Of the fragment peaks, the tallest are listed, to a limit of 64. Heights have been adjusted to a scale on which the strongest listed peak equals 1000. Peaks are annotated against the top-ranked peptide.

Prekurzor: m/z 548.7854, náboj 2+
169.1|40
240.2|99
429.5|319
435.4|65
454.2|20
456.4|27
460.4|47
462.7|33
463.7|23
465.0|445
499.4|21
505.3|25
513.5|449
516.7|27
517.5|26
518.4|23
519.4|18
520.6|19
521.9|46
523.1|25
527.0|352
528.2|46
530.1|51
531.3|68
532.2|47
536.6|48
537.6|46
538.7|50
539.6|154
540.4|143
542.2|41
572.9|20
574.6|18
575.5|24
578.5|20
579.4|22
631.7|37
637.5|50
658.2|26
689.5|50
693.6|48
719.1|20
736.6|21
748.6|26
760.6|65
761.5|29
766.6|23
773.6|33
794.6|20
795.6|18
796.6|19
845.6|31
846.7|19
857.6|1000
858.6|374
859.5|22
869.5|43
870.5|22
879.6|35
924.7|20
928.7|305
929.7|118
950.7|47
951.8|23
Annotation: y4 = 460.4 | y5 = 575.5 | y6 = 689.5 | y7 = 760.6 | y8 = 857.6 | y8++ = 429.5 | y9 = 928.7 | y9++ = 465.0 | y10++ = 513.5 | b3 = 240.2 | b7 = 637.5 | b8 = 766.6 | b9 = 879.6 | b10 = 950.7 | b8-H2O = 748.6 | prec-H2O++ = 539.6 | y7 M+1 = 761.5 | y8 M+1 = 858.6 | y9 M+1 = 929.7 | b10 M+1 = 951.8
Likeliest peptide: APAPANDELAK
Certainty: 99%
Not ruled out: nothing close
PTMs: none
Formula: C47H77N13O17
Share of listed intensity explained: 67%
Backbone bonds with an ion: 10 of 10
Protein: Chlorophyll a-b binding protein, chloroplastic (Lhcb5-1, D8S9D6)
Position in protein: 47-57
Species: Selaginella moellendorffii
Order not fixed by the main ion series: none

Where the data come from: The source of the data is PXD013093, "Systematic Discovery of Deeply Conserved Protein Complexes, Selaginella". Sample species: Selaginella moellendorffii. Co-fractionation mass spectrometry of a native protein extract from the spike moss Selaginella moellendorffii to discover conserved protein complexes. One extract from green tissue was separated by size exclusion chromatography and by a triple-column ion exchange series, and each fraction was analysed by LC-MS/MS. Sample conditions: run type: fraction series; material: green tissue; extract: native protein extract, size exclusion chromatography; fraction: SEC fraction 12. Digested with trypsin. Note that the instrument was Orbitrap Fusion Lumos. MS2 resolution: low (0.5 m/z tolerance).